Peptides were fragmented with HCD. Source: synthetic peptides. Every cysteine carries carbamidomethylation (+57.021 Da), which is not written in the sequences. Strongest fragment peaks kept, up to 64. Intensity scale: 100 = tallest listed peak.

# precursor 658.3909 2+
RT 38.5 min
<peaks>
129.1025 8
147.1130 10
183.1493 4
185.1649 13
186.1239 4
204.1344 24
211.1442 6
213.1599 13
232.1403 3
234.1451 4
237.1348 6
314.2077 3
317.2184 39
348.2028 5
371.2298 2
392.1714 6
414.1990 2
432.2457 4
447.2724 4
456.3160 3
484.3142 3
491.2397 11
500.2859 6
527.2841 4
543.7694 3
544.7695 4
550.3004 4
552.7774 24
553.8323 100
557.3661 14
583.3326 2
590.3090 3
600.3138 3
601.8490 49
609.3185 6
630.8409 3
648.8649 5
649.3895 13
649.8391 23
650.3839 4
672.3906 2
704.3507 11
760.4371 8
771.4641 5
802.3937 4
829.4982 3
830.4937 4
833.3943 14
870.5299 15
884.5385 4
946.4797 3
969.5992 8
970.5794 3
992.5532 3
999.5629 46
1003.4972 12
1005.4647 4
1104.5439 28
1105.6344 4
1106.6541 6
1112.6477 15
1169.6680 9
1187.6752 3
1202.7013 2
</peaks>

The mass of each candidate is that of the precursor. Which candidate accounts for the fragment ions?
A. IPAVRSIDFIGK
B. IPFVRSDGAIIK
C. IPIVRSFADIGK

IPIVRSFADIGK, listed as C. The number of matched b and y ions is 11 for A, 6 for B and 14 for C.

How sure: 0.99
Ions assigned: y1 +K = 147.1130, y2 +G = 204.1344, y3 +I = 317.2184, y4 +D = 432.2457, y9 = 992.5532, y10 +I = 1105.6344, y11 +P = 1202.7013, y11 2+ = 601.8490, b2 +IP = 211.1442, b8 = 884.5385, b9 +D = 999.5629, b9 2+ = 500.2859, b10 +I = 1112.6477, b11 +G = 1169.6680, y1-H2O = 129.1025, y2-H2O = 186.1239, a2 = 183.1493, parent-H2O 2+ = 649.3895
Apparently also in the isolation window: VLTGLENVVCGR (2+, m/z 658.85): b2 = 213.1599, y2 = 232.1403, b3 = 314.2077, b4 = 371.2298, y3 = 392.1714, b5 = 484.3142, y4 = 491.2397, y5 = 590.3090, y6 = 704.3507, y7 = 833.3943, y8 = 946.4797, y9 = 1003.4972, y10 = 1104.5439